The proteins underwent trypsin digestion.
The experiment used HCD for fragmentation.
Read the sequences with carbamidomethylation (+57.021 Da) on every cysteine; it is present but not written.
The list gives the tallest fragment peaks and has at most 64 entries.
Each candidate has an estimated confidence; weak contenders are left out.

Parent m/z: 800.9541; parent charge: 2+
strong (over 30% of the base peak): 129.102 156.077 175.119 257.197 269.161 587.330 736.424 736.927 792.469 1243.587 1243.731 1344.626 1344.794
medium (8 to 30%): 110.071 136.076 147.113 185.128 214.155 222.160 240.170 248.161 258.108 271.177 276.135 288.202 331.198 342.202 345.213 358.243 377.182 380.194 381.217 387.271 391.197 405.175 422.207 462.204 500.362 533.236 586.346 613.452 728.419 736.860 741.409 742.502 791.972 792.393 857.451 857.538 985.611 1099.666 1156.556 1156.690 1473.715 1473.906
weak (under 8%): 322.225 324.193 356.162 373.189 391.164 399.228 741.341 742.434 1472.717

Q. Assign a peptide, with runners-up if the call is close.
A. KKTSGNQDEILVIR (99%)

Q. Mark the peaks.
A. 175.119 = y(1)+, 240.170 = b(2)-NH3+, 257.197 = b(2)+, 271.177 = y(2)-NH3+, 288.202 = y(2)+, 358.243 = b(3)+, 387.271 = y(3)+

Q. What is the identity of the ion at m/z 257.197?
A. The signal at m/z 257.197 is annotated b(2)+: the first 2 residues (KK), charge 1+.

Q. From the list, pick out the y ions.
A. y1, y2 and y3.

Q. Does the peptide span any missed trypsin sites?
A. 2 missed: after K1 and K2.